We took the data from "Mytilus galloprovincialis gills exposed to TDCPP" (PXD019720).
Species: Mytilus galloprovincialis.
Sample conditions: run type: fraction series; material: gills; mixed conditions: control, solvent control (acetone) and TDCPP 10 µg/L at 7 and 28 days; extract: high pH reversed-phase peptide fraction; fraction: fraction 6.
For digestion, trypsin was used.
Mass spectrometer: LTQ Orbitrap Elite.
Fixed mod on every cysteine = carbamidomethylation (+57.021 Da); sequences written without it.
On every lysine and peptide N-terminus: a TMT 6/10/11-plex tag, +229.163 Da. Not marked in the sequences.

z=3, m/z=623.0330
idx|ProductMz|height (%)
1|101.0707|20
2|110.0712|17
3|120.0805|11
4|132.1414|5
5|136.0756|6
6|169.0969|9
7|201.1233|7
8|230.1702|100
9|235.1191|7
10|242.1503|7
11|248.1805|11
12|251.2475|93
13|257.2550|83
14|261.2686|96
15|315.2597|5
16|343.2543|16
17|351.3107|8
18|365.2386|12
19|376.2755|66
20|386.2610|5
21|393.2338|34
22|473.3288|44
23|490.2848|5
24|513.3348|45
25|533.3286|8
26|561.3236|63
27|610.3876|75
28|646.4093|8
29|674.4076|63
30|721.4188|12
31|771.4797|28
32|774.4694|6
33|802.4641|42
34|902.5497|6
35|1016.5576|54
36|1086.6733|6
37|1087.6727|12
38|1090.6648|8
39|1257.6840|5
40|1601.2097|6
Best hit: YPALQVDLQPHK [confident]
Mods: only the fixed ones; Precursor error: +0.1 ppm; Backbone bonds with an ion: 9 of 11; Neutral mass: 1866.077 Da
Fragment annotation:
230.1702 → cleaved tag
610.3876 → y_3
376.2755 → y_1
561.3236 → b_3
674.4076 → b_4
1016.5576 → b_7
513.3348 → y_2
802.4641 → b_5
393.2338 → b_1
101.0707 → imm(Q)
110.0712 → imm(H)
721.4188 → y_4-NH3
365.2386 → a_1
169.0969 → int. PA
533.3286 → a_3
646.4093 → a_4
235.1191 → int. PH
242.1503 → int. LQ
136.0756 → imm(Y)
774.4694 → a_5
490.2848 → b_2